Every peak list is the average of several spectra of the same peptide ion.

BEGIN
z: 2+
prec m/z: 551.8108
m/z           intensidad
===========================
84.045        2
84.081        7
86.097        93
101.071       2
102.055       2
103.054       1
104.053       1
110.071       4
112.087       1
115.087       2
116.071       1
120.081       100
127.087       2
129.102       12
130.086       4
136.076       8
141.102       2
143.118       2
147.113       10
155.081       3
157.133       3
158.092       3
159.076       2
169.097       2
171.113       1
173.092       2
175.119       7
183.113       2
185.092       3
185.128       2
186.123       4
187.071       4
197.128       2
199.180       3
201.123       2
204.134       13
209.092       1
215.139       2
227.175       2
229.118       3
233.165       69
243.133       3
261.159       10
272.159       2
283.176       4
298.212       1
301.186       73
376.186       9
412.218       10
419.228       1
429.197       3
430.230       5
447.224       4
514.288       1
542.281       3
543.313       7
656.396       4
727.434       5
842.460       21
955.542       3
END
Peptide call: FIDAILEPGK (0.99)
Modifications: none; Chemical formula: C52H83N11O15; Cleavages seen: 9 of 9
Interpreted peaks: 84.045 is imm. E-H2O; 84.081 is imm. K-NH3; 86.097 is imm. L/I; 102.055 is imm. E; 120.081 is imm. F; 127.087 is internal PG-CO; 129.102 is y1-H2O; 130.086 is y1-NH3; 147.113 is y1; 155.081 is internal PG; 157.133 is internal AI-CO; 159.076 is internal DA-CO; 185.128 is internal AI; 186.123 is y2-H2O; 187.071 is internal DA; 199.180 is internal IL-CO; 201.123 is internal ID-CO; 204.134 is y2; 215.139 is internal LE-CO; 227.175 is internal IL; 229.118 is internal ID; 233.165 is a2; 243.133 is internal LE; 261.159 is b2; 272.159 is y5++; 283.176 is y3-H2O; 298.212 is internal AIL; 301.186 is y3; 376.186 is b3; 412.218 is y4-H2O; 419.228 is a4; 430.230 is y4; 447.224 is b4; 543.313 is y5; 656.396 is y6; 727.434 is y7; 842.460 is y8; 955.542 is y9

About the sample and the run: The sample derives from Escherichia coli. Fragmented using HCD.